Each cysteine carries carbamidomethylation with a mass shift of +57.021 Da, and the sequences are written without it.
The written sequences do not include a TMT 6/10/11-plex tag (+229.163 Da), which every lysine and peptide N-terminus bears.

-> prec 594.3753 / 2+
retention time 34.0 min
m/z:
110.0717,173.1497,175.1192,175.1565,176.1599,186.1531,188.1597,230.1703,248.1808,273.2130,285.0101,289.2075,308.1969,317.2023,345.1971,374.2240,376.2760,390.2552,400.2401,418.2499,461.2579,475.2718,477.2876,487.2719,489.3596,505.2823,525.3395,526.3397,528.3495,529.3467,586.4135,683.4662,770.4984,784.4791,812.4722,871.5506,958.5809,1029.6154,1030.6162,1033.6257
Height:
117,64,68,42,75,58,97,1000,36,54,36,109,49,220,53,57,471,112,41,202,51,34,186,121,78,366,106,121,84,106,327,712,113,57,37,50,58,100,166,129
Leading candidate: STSPPLK (99%)
Modifications: only the fixed ones; Error: +2.8 ppm; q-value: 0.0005; Residues whose order the peaks leave open: none
Annotated peaks: 230.1703: whole tag; 289.2075: a(1); 308.1969: internal PPL; 317.2023: b(1); 376.2760: y(1); 390.2552: a(2); 400.2401: b(2)-H2O; 418.2499: b(2); 477.2876: a(3); 487.2719: b(3)-H2O; 489.3596: y(2); 505.2823: b(3); 586.4135: y(3); 683.4662: y(4); 770.4984: y(5); 784.4791: a(6); 812.4722: b(6); 871.5506: y(6)

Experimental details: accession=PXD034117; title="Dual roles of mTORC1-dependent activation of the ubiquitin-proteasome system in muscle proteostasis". The material is from Mus musculus. Proteins were cut into peptides with trypsin. Acquisition instrument: Q Exactive HF.